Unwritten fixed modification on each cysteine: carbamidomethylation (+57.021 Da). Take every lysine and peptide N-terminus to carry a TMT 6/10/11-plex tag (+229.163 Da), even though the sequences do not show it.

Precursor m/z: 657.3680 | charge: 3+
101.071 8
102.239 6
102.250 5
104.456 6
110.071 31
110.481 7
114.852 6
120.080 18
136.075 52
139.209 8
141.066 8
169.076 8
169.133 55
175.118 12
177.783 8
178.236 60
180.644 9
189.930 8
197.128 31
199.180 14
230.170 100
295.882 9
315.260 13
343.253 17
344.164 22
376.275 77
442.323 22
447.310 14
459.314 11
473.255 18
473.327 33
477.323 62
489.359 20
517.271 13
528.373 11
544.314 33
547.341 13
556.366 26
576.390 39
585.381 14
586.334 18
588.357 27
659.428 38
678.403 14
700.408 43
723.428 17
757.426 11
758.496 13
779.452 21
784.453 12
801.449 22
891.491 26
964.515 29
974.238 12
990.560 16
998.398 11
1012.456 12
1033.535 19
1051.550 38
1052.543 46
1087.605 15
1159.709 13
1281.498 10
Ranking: {"LIEDTYSPVM[+15.9949]VTK": "99%"}
Formula: C83[13C]8H150N16[15N]2O27S; Error: -1.3 ppm; Intensity explained: 44%; Backbone bonds with an ion: 10 of 12; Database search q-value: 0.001; Measured neutral mass: 1969.082 Da; Residues the ladder does not order: I2-E3, P8-V9
Labelled peaks: 136.075 [imm Y], 230.170 [tag ion], 315.260 [a1], 343.253 [b1], 344.164 [internal PVM[+15.9949]], 376.275 [y1], 459.314 [y2-H2O], 477.323 [y2], 576.390 [y3], 585.381 [b3], 659.428 [y4-CH4SO], 700.408 [b4], 723.428 [y4], 758.496 [y5-CH4SO], 801.449 [b5], 964.515 [b6], 1033.535 [b7-H2O], 1051.550 [b7]

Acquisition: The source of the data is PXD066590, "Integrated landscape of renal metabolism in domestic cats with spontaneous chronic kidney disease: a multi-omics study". Taxonomy: Felis catus. Sample details: material: kidney cortex. Proteins were cut into peptides with trypsin. Measured on Orbitrap Fusion Lumos.